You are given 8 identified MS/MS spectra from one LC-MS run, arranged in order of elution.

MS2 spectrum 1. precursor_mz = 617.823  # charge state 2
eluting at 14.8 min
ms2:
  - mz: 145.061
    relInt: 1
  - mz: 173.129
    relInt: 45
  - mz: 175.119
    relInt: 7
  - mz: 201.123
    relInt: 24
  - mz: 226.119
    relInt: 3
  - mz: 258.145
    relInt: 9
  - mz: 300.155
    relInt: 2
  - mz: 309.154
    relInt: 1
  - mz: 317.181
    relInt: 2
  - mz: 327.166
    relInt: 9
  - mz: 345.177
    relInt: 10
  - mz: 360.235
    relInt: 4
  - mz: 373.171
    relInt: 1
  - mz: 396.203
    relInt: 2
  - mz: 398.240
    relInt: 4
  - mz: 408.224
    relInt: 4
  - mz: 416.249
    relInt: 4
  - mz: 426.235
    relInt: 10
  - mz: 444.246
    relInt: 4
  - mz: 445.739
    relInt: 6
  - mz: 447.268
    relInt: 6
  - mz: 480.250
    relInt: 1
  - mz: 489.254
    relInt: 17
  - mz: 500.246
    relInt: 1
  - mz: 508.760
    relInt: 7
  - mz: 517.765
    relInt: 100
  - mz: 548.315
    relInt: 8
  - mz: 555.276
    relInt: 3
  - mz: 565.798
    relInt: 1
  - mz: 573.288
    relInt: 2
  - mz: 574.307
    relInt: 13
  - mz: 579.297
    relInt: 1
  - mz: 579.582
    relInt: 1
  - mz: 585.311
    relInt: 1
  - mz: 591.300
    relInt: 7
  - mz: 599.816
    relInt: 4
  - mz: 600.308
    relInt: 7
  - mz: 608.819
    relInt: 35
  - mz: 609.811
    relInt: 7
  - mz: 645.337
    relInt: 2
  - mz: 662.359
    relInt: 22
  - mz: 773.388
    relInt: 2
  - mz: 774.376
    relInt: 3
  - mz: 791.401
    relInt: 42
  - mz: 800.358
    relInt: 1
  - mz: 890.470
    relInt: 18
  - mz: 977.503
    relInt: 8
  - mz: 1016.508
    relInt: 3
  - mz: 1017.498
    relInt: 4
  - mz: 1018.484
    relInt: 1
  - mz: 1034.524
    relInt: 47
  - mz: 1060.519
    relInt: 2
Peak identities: 175.119: y1 +R, 360.235: y3 +GK, 447.268: y4 +S, 548.315: y5 +T, 662.359: y6 +N, 791.401: y7 +E, 396.203: y7 2+, 890.470: y8 +V, 445.739: y8 2+, 977.503: y9 +S, 489.254: y9 2+, 1034.524: y10 +G, 517.765: y10 2+, 574.307: y11 2+ +L, 201.123: b2 +SL, 258.145: b3 +G, 345.177: b4 +S, 444.246: b5 +V, 573.288: b6 +E, 1060.519: b11, 645.337: y6-NH3, 773.388: y7-H2O, 774.376: y7-NH3, 480.250: y9-H2O 2+, 1016.508: y10-H2O, 1017.498: y10-NH3, 508.760: y10-H2O 2+, 565.798: y11-NH3 2+, 327.166: b4-H2O, 426.235: b5-H2O, 555.276: b6-H2O, 173.129: a2, 317.181: a4, 416.249: a5, 608.819: precursor-H2O 2+, 145.061: int. GS, 373.171: int. GSVE
Putative peptide: SLGSVENTSGKR (99%)
Calculated mass: 1233.6313 Da
Backbone bonds with an ion: 10 of 11

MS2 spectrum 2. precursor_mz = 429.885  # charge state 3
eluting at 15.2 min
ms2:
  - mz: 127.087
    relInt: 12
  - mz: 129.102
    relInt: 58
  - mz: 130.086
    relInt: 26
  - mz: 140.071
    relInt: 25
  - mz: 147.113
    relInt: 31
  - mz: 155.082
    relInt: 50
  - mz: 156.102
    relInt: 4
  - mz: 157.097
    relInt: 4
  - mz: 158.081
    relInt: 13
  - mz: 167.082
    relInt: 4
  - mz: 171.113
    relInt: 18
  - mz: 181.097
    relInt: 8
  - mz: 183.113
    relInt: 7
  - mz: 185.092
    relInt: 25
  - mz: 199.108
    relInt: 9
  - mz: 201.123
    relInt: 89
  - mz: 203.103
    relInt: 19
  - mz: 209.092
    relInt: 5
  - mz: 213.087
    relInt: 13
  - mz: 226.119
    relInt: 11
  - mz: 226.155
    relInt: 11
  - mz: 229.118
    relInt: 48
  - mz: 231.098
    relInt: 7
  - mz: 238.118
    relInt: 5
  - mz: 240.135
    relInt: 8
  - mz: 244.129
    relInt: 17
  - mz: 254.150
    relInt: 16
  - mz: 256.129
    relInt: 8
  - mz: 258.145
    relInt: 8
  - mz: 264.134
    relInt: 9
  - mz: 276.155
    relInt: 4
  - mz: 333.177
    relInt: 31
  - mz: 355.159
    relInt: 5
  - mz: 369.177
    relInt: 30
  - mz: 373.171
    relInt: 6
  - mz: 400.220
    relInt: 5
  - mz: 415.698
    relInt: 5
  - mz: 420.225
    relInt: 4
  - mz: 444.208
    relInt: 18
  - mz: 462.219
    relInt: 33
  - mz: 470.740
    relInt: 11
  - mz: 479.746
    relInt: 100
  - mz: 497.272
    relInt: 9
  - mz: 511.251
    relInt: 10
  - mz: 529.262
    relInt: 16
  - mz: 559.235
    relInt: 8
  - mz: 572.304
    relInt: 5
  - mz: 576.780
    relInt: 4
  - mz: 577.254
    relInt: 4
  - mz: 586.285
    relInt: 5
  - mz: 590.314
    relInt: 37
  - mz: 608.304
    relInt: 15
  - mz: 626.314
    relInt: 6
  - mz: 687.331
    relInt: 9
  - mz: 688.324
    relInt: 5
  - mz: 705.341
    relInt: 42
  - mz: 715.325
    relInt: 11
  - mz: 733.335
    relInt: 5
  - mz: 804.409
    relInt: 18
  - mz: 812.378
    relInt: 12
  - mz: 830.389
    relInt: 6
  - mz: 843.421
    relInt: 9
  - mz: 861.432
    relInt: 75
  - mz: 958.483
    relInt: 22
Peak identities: 147.113: y1 +K, 276.155: y2 +E, 333.177: y3 +G, 462.219: y4 +E, 590.314: y5 +K, 705.341: y6 +D, 804.409: y7 +V, 861.432: y8 +G, 958.483: y9 +P, 479.746: y9 2+, 229.118: b2 +VE, 129.102: y1-H2O, 130.086: y1-NH3, 258.145: y2-H2O, 444.208: y4-H2O, 572.304: y5-H2O, 687.331: y6-H2O, 843.421: y8-H2O, 470.740: y9-H2O 2+, 201.123: a2, 127.087: int. PG-CO, 155.082: int. PG, 157.097: int. GV, 171.113: int. TP-CO, 181.097: int. TP-H2O, 199.108: int. TP, 203.103: int. ET-CO, 213.087: int. ET-H2O, 231.098: int. ET, 238.118: int. TPG-H2O, 244.129: int. DK, 254.150: int. PGV, 256.129: int. TPG, 355.159: int. DKE-H2O, 369.177: int. PGVD, 373.171: int. DKE, 400.220: int. GVDK, 497.272: int. PGVDK, 626.314: int. PGVDKE
Putative peptide: VETPGVDKEGEK (99%)
Calculated mass: 1286.6354 Da
Backbone bonds with an ion: 10 of 11

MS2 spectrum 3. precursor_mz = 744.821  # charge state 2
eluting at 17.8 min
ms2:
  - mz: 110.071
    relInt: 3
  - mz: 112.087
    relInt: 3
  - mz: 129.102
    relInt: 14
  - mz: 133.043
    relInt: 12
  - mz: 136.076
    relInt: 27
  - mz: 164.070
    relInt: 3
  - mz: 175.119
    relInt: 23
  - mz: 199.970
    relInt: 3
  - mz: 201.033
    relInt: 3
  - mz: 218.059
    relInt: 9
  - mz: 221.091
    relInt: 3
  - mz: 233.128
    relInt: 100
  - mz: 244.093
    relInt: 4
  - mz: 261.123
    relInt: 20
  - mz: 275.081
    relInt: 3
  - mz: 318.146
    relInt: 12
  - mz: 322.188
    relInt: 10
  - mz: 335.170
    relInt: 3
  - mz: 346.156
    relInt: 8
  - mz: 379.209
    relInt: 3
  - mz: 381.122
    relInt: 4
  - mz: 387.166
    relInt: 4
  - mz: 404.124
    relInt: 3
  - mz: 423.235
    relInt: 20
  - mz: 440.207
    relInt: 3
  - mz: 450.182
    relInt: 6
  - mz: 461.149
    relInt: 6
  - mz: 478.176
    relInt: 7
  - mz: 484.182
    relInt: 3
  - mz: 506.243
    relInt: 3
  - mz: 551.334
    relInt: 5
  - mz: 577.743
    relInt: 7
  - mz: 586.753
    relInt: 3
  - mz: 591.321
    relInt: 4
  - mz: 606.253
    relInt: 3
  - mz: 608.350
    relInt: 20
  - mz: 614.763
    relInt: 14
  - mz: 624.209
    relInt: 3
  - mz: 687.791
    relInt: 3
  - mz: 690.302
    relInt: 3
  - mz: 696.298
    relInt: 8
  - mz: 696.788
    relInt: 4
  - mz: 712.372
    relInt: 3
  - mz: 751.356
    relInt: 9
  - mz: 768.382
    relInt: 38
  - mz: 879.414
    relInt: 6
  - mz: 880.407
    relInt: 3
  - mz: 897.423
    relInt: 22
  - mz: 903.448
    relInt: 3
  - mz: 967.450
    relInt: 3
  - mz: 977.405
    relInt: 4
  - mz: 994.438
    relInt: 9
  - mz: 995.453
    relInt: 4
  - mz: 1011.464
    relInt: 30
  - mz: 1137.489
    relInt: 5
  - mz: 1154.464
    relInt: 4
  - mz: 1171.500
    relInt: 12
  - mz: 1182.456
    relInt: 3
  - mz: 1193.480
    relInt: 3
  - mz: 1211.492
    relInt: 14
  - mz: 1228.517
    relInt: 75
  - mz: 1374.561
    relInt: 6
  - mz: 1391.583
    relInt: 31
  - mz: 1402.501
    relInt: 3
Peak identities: 175.119: y1 +R, 322.188: y2 +F, 423.235: y3 +T, 551.334: y4 +K, 608.350: y5 +G, 768.382: y6 +C[Carbamidomethyl], 897.423: y7 +E, 1011.464: y8 +N, 506.243: y8 2+, 1171.500: y9 +C[Carbamidomethyl], 1228.517: y10 +G, 614.763: y10 2+, 1391.583: y11 +Y, 696.298: y11 2+, 261.123: b2 +PY, 318.146: b3 +G, 478.176: b4 +C[Carbamidomethyl], 591.321: y5-NH3, 751.356: y6-NH3, 879.414: y7-H2O, 880.407: y7-NH3, 440.207: y7-H2O 2+, 994.438: y8-NH3, 1154.464: y9-NH3, 577.743: y9-NH3 2+, 1211.492: y10-NH3, 606.253: y10-NH3 2+, 1374.561: y11-NH3, 233.128: a2, 450.182: a4, 218.059: int. GC[Carbamidomethyl], 221.091: int. YG, 244.093: int. NE, 275.081: int. C[Carbamidomethyl]N, 346.156: int. C[Carbamidomethyl]GK, 381.122: int. YGC[Carbamidomethyl], 404.124: int. C[Carbamidomethyl]NE, 112.087: R-NH3 immonium, 133.043: C(cam) immonium, 136.076: Y immonium
Putative peptide: PYGC[Carbamidomethyl]NEC[Carbamidomethyl]GKTFR (99%)
Calculated mass: 1487.6286 Da
Backbone bonds with an ion: 11 of 11

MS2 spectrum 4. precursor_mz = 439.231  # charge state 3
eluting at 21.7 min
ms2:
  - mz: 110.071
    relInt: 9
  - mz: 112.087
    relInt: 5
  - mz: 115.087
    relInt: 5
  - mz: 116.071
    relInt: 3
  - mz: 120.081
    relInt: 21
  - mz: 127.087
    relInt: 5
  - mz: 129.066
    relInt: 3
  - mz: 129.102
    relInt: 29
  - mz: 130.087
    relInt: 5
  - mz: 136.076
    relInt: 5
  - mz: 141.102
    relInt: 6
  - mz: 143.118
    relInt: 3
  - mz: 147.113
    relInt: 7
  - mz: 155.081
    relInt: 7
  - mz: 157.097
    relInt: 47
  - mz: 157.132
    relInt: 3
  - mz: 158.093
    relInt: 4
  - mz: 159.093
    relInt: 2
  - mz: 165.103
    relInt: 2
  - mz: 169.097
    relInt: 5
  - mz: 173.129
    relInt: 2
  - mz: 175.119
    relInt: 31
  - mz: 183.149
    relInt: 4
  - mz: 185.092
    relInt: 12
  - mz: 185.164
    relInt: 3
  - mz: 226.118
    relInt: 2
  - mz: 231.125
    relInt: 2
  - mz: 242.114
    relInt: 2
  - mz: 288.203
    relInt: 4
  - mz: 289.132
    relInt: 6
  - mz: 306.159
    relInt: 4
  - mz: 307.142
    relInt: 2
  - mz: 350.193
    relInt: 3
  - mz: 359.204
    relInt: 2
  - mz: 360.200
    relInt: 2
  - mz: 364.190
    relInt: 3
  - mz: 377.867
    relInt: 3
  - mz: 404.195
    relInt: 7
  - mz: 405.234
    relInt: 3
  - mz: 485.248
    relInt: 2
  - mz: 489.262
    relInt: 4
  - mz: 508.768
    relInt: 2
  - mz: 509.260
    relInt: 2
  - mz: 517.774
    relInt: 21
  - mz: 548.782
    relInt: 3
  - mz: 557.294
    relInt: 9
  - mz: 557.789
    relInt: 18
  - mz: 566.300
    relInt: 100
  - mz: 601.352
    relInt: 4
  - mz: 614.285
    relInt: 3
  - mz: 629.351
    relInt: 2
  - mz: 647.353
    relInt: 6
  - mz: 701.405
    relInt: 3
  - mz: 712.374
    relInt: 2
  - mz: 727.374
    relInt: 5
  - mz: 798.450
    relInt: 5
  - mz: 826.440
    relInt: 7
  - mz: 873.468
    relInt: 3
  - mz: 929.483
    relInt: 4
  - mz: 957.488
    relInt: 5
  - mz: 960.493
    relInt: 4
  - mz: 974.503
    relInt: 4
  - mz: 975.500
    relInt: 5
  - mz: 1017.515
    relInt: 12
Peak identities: 175.119: y1 +R, 306.159: y2 +M, 647.353: y5 +ELV, 489.262: y8 2+ +SSR, 517.774: y9 2+ +G, 566.300: y10 2+ +P, 377.867: y10 3+, 185.092: b2 +SP, 158.093: y1-NH3, 289.132: y2-NH3, 873.468: y7-NH3, 960.493: y8-NH3, 1017.515: y9-NH3, 508.768: y9-H2O 2+, 509.260: y9-NH3 2+, 557.294: y10-H2O 2+, 557.789: y10-NH3 2+, 157.097: a2, 127.087: int. PG-CO, 155.081: int. PG, 242.114: int. PGS, 485.248: int. PGSSR, 614.285: int. PGSSRE, 112.087: R-NH3 immonium
Putative peptide: SPPGSSRELVMR (99%)
Calculated mass: 1314.6714 Da
Backbone bonds with an ion: 6 of 11

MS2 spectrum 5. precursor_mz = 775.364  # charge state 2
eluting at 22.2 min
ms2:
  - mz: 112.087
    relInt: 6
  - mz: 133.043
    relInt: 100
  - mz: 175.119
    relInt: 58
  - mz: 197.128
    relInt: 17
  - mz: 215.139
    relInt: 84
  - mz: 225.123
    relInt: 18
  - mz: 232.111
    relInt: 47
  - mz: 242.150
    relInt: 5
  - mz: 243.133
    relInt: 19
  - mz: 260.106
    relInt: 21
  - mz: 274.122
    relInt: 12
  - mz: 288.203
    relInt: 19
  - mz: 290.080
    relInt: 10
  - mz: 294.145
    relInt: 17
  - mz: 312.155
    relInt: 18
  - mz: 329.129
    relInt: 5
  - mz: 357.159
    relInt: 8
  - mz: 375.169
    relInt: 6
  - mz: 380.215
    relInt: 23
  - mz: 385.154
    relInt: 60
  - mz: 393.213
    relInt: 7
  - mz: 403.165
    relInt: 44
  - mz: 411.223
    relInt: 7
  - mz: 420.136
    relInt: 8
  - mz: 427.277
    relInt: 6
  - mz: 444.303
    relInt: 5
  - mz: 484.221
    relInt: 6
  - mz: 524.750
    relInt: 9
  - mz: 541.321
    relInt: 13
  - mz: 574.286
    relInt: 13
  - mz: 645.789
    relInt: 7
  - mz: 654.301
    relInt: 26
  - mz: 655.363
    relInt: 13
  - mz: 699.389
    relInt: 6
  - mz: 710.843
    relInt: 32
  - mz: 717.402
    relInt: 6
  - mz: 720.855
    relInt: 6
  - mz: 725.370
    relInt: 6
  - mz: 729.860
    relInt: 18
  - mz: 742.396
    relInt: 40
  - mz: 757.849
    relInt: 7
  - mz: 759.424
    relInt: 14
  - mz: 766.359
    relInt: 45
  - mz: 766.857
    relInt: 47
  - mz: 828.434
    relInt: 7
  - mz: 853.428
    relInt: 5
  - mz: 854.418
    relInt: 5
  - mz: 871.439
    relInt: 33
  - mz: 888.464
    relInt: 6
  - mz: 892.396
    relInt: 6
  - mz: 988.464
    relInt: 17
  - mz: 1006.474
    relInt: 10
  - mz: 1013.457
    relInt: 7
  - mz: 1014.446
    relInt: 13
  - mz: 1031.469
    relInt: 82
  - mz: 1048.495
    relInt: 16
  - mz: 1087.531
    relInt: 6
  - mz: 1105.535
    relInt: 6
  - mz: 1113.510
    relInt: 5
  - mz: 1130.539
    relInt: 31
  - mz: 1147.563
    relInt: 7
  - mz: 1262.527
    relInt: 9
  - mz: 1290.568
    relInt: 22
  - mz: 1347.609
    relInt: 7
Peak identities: 175.119: y1 +R, 288.203: y2 +I, 444.303: y3 +R, 759.424: y6 +SNN, 380.215: y6 2+, 888.464: y7 +E, 1048.495: y8 +C[Carbamidomethyl], 524.750: y8 2+, 1147.563: y9 +V, 574.286: y9 2+, 654.301: y10 2+ +C[Carbamidomethyl], 710.843: y11 2+ +L, 243.133: b2 +EL, 403.165: b3 +C[Carbamidomethyl], 1262.527: b10, 427.277: y3-NH3, 541.321: y4-NH3, 655.363: y5-NH3, 742.396: y6-NH3, 871.439: y7-NH3, 1031.469: y8-NH3, 1130.539: y9-NH3, 1290.568: y10-NH3, 645.789: y10-NH3 2+, 225.123: b2-H2O, 385.154: b3-H2O, 484.221: b4-H2O, 215.139: a2, 375.169: a3, 766.359: precursor-H2O 2+, 766.857: precursor-NH3 2+, 232.111: int. C[Carbamidomethyl]V-CO, 260.106: int. C[Carbamidomethyl]V, 274.122: int. LC[Carbamidomethyl], 290.080: int. C[Carbamidomethyl]E, 420.136: int. C[Carbamidomethyl]VC[Carbamidomethyl], 112.087: R-NH3 immonium, 133.043: C(cam) immonium
Putative peptide: ELC[Carbamidomethyl]VC[Carbamidomethyl]ESNNRIR (99%)
Calculated mass: 1548.7137 Da
Backbone bonds with an ion: 9 of 11

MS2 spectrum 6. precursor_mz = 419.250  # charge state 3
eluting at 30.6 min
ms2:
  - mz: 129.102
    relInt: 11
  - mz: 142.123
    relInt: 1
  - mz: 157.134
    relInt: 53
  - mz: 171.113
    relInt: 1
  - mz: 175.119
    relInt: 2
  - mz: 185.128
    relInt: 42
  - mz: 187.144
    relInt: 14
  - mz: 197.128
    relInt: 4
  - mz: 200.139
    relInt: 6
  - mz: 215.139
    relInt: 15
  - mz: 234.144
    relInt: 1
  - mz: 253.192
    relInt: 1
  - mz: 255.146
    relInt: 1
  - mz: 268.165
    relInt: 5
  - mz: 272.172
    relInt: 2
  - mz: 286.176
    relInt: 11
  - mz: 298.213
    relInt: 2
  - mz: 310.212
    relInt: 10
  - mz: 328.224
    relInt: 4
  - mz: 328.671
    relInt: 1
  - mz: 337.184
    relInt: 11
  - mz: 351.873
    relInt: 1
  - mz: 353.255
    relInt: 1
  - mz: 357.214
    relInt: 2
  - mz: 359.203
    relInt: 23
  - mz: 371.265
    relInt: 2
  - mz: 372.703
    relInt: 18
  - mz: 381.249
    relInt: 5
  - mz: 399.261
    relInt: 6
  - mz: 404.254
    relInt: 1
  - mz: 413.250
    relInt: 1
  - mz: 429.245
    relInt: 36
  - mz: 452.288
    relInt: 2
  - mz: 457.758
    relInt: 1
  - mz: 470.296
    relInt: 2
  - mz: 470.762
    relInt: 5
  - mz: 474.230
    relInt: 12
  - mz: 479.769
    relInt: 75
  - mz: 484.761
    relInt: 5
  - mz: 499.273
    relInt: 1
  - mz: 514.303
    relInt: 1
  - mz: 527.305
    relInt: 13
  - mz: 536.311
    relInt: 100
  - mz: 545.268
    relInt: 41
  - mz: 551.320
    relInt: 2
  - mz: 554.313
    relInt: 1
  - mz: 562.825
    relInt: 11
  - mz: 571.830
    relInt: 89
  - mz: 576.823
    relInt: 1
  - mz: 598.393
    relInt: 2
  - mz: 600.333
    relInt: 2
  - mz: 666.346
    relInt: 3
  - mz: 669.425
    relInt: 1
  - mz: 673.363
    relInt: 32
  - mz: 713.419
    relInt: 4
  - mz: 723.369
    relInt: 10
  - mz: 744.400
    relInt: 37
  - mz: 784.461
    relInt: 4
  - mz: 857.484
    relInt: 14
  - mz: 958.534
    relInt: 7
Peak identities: 175.119: y1 +R, 272.172: y2 +P, 359.203: y3 +S, 474.230: y4 +D, 545.268: y5 +A, 673.363: y6 +K, 337.184: y6 2+, 744.400: y7 +A, 372.703: y7 2+, 857.484: y8 +L, 429.245: y8 2+, 958.534: y9 +T, 479.769: y9 2+, 536.311: y10 2+ +L, 571.830: y11 2+ +A, 185.128: b2 +LA, 298.213: b3 +L, 399.261: b4 +T, 255.146: y2-NH3, 328.671: y6-NH3 2+, 470.762: y9-H2O 2+, 527.305: y10-H2O 2+, 562.825: y11-H2O 2+, 381.249: b4-H2O, 157.134: a2, 371.265: a4, 413.250: precursor-H2O 3+, 187.144: int. LT-CO, 197.128: int. LT-H2O, 200.139: int. AK, 215.139: int. LT, 268.165: int. ALT-H2O, 286.176: int. ALT, 310.212: int. LTL-H2O, 328.224: int. LTL
Putative peptide: LALTLAKADSPR (99%)
Calculated mass: 1254.7296 Da
Backbone bonds with an ion: 11 of 11

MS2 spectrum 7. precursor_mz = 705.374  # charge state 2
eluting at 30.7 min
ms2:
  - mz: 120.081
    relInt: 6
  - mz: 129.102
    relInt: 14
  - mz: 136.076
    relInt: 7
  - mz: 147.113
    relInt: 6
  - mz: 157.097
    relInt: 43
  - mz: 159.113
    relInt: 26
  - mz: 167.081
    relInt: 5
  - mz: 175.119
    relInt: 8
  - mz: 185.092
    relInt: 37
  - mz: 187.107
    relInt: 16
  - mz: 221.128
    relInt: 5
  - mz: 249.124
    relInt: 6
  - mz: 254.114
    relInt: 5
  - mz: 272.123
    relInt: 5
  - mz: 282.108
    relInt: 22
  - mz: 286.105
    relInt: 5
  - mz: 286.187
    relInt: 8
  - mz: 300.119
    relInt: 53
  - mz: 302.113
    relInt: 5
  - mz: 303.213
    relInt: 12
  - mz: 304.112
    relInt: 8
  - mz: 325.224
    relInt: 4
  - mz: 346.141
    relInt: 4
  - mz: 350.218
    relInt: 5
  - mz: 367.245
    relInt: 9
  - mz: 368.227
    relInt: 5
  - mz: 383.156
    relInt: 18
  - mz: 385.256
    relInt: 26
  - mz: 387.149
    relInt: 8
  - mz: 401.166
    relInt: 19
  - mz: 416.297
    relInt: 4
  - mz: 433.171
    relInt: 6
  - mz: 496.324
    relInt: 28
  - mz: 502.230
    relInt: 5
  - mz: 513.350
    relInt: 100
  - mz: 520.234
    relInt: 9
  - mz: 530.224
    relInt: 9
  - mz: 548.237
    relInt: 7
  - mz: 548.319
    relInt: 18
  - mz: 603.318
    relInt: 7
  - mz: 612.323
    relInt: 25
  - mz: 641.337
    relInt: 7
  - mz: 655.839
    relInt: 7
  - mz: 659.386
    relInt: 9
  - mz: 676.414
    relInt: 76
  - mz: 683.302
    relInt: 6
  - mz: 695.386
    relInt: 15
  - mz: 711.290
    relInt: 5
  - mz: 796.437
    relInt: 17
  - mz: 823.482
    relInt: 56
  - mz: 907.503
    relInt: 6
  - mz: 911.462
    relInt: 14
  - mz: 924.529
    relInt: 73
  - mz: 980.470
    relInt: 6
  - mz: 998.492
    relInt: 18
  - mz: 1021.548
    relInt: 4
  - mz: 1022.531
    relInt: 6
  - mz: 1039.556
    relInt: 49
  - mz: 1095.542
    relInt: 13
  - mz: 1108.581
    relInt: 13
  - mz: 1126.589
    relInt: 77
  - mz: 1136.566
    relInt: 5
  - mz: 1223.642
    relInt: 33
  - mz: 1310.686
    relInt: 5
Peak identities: 147.113: y1 +K, 303.213: y2 +R, 416.297: y3 +I, 513.350: y4 +P, 676.414: y5 +Y, 823.482: y6 +F, 924.529: y7 +T, 1039.556: y8 +D, 1126.589: y9 +S, 1223.642: y10 +P, 612.323: y10 2+, 655.839: y11 2+ +S, 187.107: b2 +VS, 129.102: y1-H2O, 286.187: y2-NH3, 496.324: y4-NH3, 659.386: y5-NH3, 907.503: y7-NH3, 1021.548: y8-H2O, 1022.531: y8-NH3, 1108.581: y9-H2O, 603.318: y10-H2O 2+, 159.113: a2, 157.097: int. SP-CO, 167.081: int. SP-H2O, 185.092: int. SP, 221.128: int. TF-CO, 249.124: int. TF, 254.114: int. SPS-H2O, 272.123: int. SPS, 282.108: int. PSD-H2O, 286.105: int. SDT-H2O, 300.119: int. PSD, 304.112: int. SDT, 367.245: int. PIR, 387.149: int. SPSD, 401.166: int. PSDT, 548.237: int. PSDTF, 120.081: F immonium, 136.076: Y immonium
Putative peptide: VSPSDTFYPIRK (99%)
Calculated mass: 1408.7351 Da
Backbone bonds with an ion: 11 of 11

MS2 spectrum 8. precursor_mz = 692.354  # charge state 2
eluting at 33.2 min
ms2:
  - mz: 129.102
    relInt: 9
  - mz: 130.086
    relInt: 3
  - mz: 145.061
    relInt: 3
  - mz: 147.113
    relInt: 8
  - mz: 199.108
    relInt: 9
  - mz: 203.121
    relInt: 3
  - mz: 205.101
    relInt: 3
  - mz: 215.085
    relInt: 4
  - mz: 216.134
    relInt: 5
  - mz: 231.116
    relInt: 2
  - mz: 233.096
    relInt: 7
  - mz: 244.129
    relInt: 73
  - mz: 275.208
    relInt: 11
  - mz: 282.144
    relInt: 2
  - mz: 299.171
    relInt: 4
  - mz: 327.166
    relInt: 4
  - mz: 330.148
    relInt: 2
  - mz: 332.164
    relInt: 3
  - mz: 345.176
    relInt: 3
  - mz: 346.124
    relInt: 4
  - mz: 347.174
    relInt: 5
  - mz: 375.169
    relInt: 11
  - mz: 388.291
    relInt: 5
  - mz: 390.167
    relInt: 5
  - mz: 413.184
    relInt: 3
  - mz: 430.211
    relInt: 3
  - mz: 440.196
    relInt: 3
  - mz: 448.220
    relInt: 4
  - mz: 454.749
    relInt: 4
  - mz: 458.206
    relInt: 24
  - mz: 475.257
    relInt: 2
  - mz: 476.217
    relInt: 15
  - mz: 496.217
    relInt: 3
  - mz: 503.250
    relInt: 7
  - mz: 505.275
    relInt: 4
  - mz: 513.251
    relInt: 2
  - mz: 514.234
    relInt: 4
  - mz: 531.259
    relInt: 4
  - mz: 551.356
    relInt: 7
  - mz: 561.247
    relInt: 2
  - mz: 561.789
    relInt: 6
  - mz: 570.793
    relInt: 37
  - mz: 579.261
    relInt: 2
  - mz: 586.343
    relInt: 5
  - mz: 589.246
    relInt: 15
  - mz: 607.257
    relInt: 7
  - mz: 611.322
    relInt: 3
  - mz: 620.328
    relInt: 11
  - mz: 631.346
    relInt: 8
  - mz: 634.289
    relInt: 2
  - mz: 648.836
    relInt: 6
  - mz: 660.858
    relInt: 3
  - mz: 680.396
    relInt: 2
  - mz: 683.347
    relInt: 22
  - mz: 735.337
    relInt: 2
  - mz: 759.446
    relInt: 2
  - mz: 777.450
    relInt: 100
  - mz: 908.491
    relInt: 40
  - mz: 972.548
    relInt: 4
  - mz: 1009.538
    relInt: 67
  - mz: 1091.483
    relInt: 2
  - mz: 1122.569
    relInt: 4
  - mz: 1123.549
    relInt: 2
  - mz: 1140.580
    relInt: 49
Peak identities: 147.113: y1 +K, 275.208: y2 +K, 388.291: y3 +L, 551.356: y4 +Y, 680.396: y5 +E, 777.450: y6 +P, 908.491: y7 +M, 454.749: y7 2+, 1009.538: y8 +T, 505.275: y8 2+, 1140.580: y9 +M, 570.793: y9 2+, 620.328: y10 2+ +V, 648.836: y11 2+ +G, 145.061: b2 +SG, 244.129: b3 +V, 375.169: b4 +M, 476.217: b5 +T, 607.257: b6 +M, 129.102: y1-H2O, 130.086: y1-NH3, 759.446: y6-H2O, 1122.569: y9-H2O, 1123.549: y9-NH3, 561.789: y9-H2O 2+, 611.322: y10-H2O 2+, 458.206: b5-H2O, 589.246: b6-H2O, 1091.483: b10-H2O, 216.134: a3, 347.174: a4, 448.220: a5, 579.261: a6, 683.347: precursor-H2O 2+, 203.121: int. VM-CO, 205.101: int. MT-CO, 215.085: int. MT-H2O, 231.116: int. VM, 233.096: int. MT, 330.148: int. TMP, 332.164: int. VMT, 390.167: int. PEY, 503.250: int. PEYL, 631.346: int. PEYLK
Putative peptide: SGVMTMPEYLKK (99%)
Calculated mass: 1382.6938 Da
Backbone bonds with an ion: 11 of 11

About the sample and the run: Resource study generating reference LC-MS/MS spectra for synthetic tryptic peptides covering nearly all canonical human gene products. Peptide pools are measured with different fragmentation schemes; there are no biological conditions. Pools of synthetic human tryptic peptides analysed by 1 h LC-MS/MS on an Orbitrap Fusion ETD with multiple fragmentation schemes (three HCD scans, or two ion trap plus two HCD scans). Conditions of this sample: run type: standard. How were the ions fragmented? By HCD. Sample: chemically synthesised peptides.